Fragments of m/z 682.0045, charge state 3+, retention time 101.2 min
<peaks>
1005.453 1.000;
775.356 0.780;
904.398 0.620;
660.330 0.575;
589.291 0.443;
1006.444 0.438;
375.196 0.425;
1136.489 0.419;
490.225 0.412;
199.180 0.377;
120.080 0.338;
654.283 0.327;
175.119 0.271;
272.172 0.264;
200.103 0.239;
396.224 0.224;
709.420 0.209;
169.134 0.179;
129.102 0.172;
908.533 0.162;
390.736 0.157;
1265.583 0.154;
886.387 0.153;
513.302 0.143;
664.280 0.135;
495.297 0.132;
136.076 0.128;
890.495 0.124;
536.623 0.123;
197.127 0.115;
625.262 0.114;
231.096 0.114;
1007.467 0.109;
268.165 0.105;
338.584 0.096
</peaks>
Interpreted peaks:
* 175.119 = y1 +R
* 375.196 = y3 +AE
* 490.225 = y4 +D
* 589.291 = y5 +V
* 660.330 = y6 +A
* 775.356 = y7 +D
* 904.398 = y8 +E
* 1005.453 = y9 +T
* 1136.489 = y10 +M
* 513.302 = b5
* 709.420 = b7 +PV
* 886.387 = y8-H2O
* 495.297 = b5-H2O
* 199.180 = a2
* 169.134 = int PV-CO
* 197.127 = int PV
* 200.103 = int AQ
* 231.096 = int TE
* 268.165 = int PVA
* 396.224 = int PVAQ
Peptide matches:
- LLQGTPVAQMTEDAVDAER: 99%
Bonds covered: 11 of 18
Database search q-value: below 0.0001
From protein: Complement C3 (C3, P01024)
Residues: 981-999
Organism: Homo sapiens
Precursor neutral mass: 2042.992 Da
Peptide ends: one end was not made by the enzyme

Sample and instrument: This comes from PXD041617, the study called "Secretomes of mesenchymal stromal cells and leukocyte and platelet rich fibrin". Sample species: Homo sapiens. Experimental condition: material: L-PRF conditioned medium; extract: conditioned medium, 3 kDa ultrafiltration. Proteins were subjected to digestion with trypsin. Fragment spectra were generated by HCD and measured on LTQ Orbitrap Elite.